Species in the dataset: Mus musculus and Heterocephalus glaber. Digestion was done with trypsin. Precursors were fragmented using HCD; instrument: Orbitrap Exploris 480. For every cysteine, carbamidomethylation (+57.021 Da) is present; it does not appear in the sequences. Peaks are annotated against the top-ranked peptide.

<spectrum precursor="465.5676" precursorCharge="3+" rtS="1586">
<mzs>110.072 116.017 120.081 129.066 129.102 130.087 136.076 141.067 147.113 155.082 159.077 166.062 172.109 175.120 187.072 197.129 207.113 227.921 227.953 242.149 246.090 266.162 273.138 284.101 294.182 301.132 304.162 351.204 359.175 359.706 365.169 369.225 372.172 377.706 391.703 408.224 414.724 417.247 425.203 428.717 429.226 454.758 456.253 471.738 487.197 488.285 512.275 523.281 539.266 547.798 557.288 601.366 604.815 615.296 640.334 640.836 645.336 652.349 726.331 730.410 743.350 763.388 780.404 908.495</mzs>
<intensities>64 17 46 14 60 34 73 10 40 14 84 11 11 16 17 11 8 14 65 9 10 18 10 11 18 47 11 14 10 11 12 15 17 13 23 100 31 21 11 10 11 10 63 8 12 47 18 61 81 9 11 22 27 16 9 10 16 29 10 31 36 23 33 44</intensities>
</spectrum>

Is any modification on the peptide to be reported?
No, there is none to report.

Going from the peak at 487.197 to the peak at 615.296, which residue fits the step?
The residue matching the gap of 128.099 is lysine (K), residue mass 128.095.

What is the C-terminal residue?
Lysine, i.e. K.

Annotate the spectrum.
m/z 408.224: y4
m/z 159.077: a2
m/z 539.266: y5
m/z 136.076: imm Y
m/z 110.072: imm H
m/z 523.281: y9^2
m/z 129.102: y1-H2O
m/z 301.132: internal YH
m/z 120.081: imm F
m/z 908.495: y8
m/z 147.113: y1
m/z 743.350: b6
m/z 130.087: y1-NH3
m/z 780.404: y7
m/z 652.349: y6
m/z 604.815: y10^2
m/z 763.388: y7-NH3
m/z 266.162: internal HK
m/z 294.182: y2
m/z 187.072: b2
m/z 372.172: b6^2
m/z 615.296: b5
m/z 351.204: y3
m/z 487.197: b4
m/z 429.226: internal YHK
m/z 273.138: internal YH-CO
m/z 428.717: b7^2
m/z 726.331: b6-NH3
m/z 359.175: internal IMGG
m/z 454.758: y8^2
m/z 246.090: internal MGG
m/z 640.836: y11^2+i
m/z 640.334: y11^2
m/z 242.149: internal QI

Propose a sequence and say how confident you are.
DAYHKQIMGGFK 0.99

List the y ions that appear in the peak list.
y1, y2, y3, y4, y5, y6, y7, y8, y9, y10 and y11.

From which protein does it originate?
Protein kinase C and casein kinase substrate in neurons protein 1 (Pacsin1, Q61644, Mus musculus), residues 116 to 127 (other genes whose proteins hold it: 2).

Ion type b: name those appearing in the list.
b2, b4, b5, b6 and b7.

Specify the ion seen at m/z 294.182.
It is y2 at m/z 294.182: the last 2 residues (FK), charge 1+.